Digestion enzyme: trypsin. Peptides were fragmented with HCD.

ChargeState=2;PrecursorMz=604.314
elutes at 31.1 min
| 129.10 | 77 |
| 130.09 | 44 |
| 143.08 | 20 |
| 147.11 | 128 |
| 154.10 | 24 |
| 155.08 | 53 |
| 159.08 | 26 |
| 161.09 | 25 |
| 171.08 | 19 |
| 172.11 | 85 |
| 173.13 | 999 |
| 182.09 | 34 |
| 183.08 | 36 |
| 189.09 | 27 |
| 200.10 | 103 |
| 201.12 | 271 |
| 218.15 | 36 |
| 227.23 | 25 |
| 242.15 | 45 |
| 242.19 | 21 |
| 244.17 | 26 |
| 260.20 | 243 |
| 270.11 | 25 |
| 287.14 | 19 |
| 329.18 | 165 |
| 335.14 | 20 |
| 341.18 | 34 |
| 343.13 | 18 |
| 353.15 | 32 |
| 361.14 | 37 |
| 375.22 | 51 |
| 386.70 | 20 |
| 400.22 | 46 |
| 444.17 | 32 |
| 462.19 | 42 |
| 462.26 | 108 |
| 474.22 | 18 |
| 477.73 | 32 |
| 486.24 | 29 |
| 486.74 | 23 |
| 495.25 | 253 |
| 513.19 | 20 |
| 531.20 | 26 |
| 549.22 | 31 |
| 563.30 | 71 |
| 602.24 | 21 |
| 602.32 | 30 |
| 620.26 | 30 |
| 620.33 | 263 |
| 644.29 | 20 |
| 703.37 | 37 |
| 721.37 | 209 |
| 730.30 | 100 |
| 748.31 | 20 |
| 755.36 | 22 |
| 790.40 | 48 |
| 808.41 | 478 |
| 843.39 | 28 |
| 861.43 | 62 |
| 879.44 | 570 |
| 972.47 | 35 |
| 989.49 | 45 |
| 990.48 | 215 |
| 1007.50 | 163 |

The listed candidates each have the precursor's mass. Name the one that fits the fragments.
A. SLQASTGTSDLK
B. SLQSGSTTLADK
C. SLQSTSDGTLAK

A (SLQASTGTSDLK).

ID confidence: almost certain, 99%
Ion assignments: y1-18 at 129.10 | y1-17 at 130.09 | y1 at 147.11 | internal-AS at 159.08 | internal-ST-28 at 161.09 | internal-ST-18 at 171.08 | internal-QA-28 at 172.11 | a2 at 173.13 | internal-ST at 189.09 | internal-QA at 200.10 | b2 at 201.12 | internal-LQ at 242.15 | y2-18 at 242.19 | y2 at 260.20 | internal-QAS at 287.14 | b3 at 329.18 | internal-GTSD at 361.14 | y3 at 375.22 | b4 at 400.22 | y4 at 462.26 | y10-18^2 at 495.25 | y5 at 563.30 | y6-18 at 602.32 | y6 at 620.33 | y7-18 at 703.37 | y7 at 721.37 | y8-18 at 790.40 | y8 at 808.41 | y9-18 at 861.43 | y9 at 879.44 | y10-18 at 989.49 | y10-17 at 990.48 | y10 at 1007.50